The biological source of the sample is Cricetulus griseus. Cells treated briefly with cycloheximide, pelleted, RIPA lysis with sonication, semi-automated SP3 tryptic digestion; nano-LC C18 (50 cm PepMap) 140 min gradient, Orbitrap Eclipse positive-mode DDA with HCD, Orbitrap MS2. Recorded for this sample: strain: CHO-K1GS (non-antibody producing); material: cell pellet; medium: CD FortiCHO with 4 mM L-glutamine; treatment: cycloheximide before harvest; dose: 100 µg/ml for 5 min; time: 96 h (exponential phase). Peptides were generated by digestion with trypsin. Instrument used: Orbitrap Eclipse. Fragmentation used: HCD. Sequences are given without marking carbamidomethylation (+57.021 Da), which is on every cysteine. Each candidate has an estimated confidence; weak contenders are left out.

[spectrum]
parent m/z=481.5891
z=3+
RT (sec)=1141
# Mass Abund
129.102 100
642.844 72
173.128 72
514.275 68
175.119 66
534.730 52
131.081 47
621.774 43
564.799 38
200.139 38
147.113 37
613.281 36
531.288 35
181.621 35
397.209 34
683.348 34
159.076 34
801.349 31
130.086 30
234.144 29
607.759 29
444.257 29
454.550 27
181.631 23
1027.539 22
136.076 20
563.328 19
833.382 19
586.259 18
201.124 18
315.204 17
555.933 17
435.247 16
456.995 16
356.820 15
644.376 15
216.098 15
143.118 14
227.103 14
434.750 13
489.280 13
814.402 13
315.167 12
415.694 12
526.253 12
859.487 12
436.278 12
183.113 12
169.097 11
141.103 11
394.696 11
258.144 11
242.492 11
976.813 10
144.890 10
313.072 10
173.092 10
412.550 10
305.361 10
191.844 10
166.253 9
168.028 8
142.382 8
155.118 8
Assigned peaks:
ion	m/z
y(1)	147.113
y(3)	315.204
y(10)	1027.539
y(10)++	514.275
y(11)++	564.799
y(13)++	642.844
b(2)	159.076
b(3)	216.098
b(4)	315.167
y(1)-H2O	129.102
y(1)-NH3	130.086
y(2)-H2O	200.139
y(2)-NH3	201.124
a(2)	131.081
internal GVT	258.144
Candidates:
- SAGVTPEKGDVSPAK (prob. 0.90)
PTMs: none; Chemical formula: C61H103N17O23; Bonds covered: 6 of 14; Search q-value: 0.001; Neutral mass: 1441.745 Da; Residues the ladder does not order: S1-A2, P6-S12, P13-A14
Probable co-eluting peptide: ARNDESQLSPATR, charge 3, m/z 482.24; its peaks: y(1) 175.119, y(4) 444.257, y(5) 531.288, b(5) 586.259, y(6) 644.376, b(7) 801.349